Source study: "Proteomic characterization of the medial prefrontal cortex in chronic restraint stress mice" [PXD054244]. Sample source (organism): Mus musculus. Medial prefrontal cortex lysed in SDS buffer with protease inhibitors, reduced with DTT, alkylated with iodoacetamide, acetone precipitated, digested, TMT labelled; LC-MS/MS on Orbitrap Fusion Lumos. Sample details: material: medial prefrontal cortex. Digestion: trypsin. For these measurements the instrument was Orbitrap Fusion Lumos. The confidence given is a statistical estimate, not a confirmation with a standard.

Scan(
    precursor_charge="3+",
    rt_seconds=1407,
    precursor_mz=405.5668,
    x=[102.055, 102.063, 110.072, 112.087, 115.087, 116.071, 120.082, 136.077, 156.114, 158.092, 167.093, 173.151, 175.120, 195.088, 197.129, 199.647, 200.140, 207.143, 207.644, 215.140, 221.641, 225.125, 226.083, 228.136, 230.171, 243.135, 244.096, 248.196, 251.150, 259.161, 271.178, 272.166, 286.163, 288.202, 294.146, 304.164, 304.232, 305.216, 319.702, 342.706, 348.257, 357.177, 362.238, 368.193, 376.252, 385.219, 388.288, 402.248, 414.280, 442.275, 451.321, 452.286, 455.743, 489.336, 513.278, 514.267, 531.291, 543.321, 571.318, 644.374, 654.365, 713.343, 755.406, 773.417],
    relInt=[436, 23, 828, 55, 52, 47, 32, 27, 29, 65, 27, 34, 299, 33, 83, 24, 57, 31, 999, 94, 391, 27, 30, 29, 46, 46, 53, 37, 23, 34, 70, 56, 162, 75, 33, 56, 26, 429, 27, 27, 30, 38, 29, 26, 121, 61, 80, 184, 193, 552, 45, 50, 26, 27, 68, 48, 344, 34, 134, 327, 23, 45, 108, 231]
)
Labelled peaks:
175.120: y1 +R
288.202: y2 +L
402.248: y3 +N
531.291: y4 +E
644.374: y5 +I
773.417: y6 +E
442.275: b1 +(tmtpro)-H
221.641: b1 2+
571.318: b2 +E
286.163: b2 2+
342.706: b3 2+ +I
158.092: y1-NH3
271.178: y2-NH3
385.219: y3-NH3
513.278: y4-H2O
514.267: y4-NH3
755.406: y6-H2O
414.280: a1
543.321: a2
200.140: NL-CO internal
215.140: EI-CO internal
225.125: EI-H2O internal
226.083: EN-H2O internal
228.136: NL internal
243.135: EI internal
244.096: EN internal
357.177: IEN internal
102.055: immonium E
110.072: immonium H
112.087: immonium R-NH3
305.216: whole tag
Plausible peptides: {"(tmtpro)-HEIENLR": 0.50, "(tmtpro)-HELENLR": 0.50}
I/L variants: identical fragment masses.
Neutral mass: 1213.679 Da